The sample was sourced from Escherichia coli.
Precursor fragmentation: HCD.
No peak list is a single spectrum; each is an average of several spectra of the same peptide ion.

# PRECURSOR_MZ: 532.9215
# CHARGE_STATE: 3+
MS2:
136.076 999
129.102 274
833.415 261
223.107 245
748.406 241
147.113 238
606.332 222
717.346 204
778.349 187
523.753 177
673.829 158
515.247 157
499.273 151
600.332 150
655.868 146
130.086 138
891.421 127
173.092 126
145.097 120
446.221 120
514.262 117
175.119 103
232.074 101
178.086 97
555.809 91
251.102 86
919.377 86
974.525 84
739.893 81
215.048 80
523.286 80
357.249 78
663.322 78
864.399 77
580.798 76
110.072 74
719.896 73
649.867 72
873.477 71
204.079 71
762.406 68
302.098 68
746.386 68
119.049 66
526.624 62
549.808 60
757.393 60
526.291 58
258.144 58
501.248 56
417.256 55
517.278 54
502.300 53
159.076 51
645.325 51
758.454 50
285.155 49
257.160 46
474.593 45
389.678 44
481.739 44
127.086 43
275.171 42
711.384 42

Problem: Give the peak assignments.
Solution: 147.113: y1; 275.171: y2; 502.300: y4; 758.454: y6; 873.477: y7; 974.525: y8; 523.286: y9++; 580.798: y10++; 645.325: y11++; 673.829: y12++; 717.346: y13++; 251.102: b2; 129.102: y1-H2O; 130.086: y1-NH3; 257.160: y2-H2O; 258.144: y2-NH3; 223.107: a2; 302.098: GED internal; 136.076: Imm-Y

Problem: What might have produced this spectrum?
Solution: {"YSGEDATDQKNLQK": 0.99}